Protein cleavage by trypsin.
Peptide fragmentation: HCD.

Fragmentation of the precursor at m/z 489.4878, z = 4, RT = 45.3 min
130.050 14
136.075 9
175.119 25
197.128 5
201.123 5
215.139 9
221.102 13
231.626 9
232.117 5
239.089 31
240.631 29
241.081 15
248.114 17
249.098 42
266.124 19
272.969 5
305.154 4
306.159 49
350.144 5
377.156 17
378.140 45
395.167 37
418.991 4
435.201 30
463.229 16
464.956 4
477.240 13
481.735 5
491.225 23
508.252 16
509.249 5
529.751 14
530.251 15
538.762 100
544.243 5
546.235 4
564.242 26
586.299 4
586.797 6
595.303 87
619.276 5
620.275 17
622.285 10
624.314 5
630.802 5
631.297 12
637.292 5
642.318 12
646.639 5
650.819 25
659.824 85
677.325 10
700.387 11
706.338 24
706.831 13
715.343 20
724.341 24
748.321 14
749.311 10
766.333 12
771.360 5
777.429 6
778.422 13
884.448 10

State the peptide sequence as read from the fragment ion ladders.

Precursor m/z 489.4878, charge 4+, neutral mass 1953.922 Da.

y fragments, read from the C-terminus, starting with one water and one proton (19.018):
y1 175.119: +156.101 = R
y2 306.159: +131.040 = M
y3 435.201: +129.042 = E
y4 564.242: +129.041 = E
y5 677.325: +113.083 = L/I
Subtracting the last y ion from MH+: 1277.60 = an unresolved gap

b ions read from the N-terminal end; the starting point is a proton (1.007):
b2 266.124: +265.117 = possibly H + Q
b3 395.167: +129.043 = E
b4 508.252: +113.085 = L/I
b5 637.292: +129.040 = E
b6 766.333: +129.041 = E

Across the two ladders, b 766.333 to the complement of y 677.325: 512.28 = an unresolved gap

Partial sequence: {265.117}ELEE{512.28}LEEMR. Mass does not tell L from I, so L stands for either.

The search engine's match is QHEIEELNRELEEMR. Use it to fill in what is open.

- QH: calculated 265.117, observed 265.117
- LNRE: calculated 512.271, observed 512.28
Total: 1953.921 Da calculated, 1953.922 Da from the precursor.

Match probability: 0.99
Fragment matches:
- y1, 175.119
- b2-H2O, 248.114
- b2-NH3, 249.098
- b2, 266.124
- y2, 306.159
- b3-H2O, 377.156
- b3-NH3, 378.140
- b3, 395.167
- y3, 435.201
- y7++, 481.735
- b4-NH3, 491.225
- b4, 508.252
- y8-H2O++, 529.751
- y8-NH3++, 530.251
- y8++, 538.762
- y4-H2O, 546.235
- y4, 564.242
- y9-H2O++, 586.299
- y9-NH3++, 586.797
- y9++, 595.303
- b5-H2O, 619.276
- b5-NH3, 620.275
- b10-H2O++, 630.802
- b10-NH3++, 631.297
- b5, 637.292
- y10-H2O++, 650.819
- y10++, 659.824
- y5, 677.325
- y11-H2O++, 715.343
- y11++, 724.341
- b6-H2O, 748.321
- b6-NH3, 749.311
- b6, 766.333